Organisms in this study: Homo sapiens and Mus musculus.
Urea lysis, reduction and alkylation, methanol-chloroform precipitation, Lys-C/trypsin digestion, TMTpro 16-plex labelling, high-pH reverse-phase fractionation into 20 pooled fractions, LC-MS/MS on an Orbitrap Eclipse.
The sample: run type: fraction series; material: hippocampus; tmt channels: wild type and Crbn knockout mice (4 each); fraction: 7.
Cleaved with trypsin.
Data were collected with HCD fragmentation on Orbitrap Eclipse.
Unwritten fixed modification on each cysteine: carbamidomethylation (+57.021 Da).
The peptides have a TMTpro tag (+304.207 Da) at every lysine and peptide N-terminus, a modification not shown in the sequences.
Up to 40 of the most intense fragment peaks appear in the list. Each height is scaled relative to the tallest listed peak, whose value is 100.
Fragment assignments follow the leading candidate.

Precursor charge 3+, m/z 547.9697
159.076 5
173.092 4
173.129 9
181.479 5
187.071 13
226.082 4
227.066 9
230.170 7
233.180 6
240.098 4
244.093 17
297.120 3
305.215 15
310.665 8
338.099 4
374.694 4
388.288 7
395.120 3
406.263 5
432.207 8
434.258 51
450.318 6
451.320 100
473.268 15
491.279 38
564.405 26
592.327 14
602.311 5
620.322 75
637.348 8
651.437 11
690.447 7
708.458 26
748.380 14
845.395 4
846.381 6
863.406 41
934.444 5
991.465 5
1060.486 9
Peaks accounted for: 451.320 is y1 +K, 564.405 is y2 +L, 651.437 is y3 +S, 708.458 is y4 +G, 434.258 is b1 +E, 491.279 is b2 +G, 620.322 is b3 +E, 748.380 is b4 +Q, 863.406 is b5 +D, 934.444 is b6 +A, 991.465 is b7 +G, 690.447 is y4-H2O, 473.268 is b2-H2O, 602.311 is b3-H2O, 845.395 is b5-H2O, 846.381 is b5-NH3, 1060.486 is b8-H2O, 406.263 is a1, 592.327 is a3, 159.076 is GE-CO internal, 187.071 is GE internal, 244.093 is QD internal, 305.215 is whole tag
Candidates:
* EGEQDAGSLK (prob. 0.99)
Cleavages seen: 9 of 9; Source protein: Zinc finger CCCH domain-containing protein 4 (Zc3h4, Q6ZPZ3); Residues: 1280-1289; Organism: Mus musculus